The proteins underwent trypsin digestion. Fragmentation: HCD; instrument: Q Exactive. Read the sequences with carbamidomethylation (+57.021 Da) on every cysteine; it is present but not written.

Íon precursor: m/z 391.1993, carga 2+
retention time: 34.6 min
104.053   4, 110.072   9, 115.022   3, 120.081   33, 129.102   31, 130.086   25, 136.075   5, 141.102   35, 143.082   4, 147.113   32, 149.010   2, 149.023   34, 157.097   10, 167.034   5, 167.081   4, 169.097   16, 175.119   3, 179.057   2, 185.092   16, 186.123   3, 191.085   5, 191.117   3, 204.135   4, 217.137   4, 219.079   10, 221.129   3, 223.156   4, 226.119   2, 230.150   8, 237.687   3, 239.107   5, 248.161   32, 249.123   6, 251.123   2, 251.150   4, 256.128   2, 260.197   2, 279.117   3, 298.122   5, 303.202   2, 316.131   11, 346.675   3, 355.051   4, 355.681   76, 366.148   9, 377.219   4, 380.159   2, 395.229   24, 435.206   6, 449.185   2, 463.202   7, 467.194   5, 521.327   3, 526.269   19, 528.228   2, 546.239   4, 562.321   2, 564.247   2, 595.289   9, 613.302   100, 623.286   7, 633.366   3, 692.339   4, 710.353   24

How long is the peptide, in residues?
It contains 7 residues.

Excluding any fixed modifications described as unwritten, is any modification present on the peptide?
No modification to report.

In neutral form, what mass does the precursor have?
By the relation M = (m/z − 1.00728) × 2, M is 780.384 Da.

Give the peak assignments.
104.05	immonium M
120.08	immonium F
129.10	y1-18
130.09	y1-17
141.10	a2
147.11	y1
157.10	internal-PS-28
167.08	internal-PS-18
169.10	b2
185.09	internal-PS
191.09	internal-SM-28
219.08	internal-SM
221.13	internal-FT-28
230.15	y2-18
248.16	y2
249.12	internal-FT
251.12	internal-MF-28
256.13	b3
279.12	internal-MF
298.12	internal-PSM-18
316.13	internal-PSM
346.68	y6-18^2
355.68	y6^2
366.15	internal-SMF
377.22	y3-18
395.23	y3
463.20	internal-PSMF
467.19	internal-SMFT
526.27	y4
564.25	internal-PSMFT
595.29	y5-18
613.30	y5
692.34	y6-18
710.35	y6

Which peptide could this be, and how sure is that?
APSMFTK 99%

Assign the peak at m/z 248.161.
The identity of the m/z 248.161 peak is y2: the last 2 residues (TK), charge 1+.

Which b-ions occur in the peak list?
b2 and b3.

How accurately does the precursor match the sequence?
Taking 391.1993 as the calculated m/z, the error equals 0.0 ppm.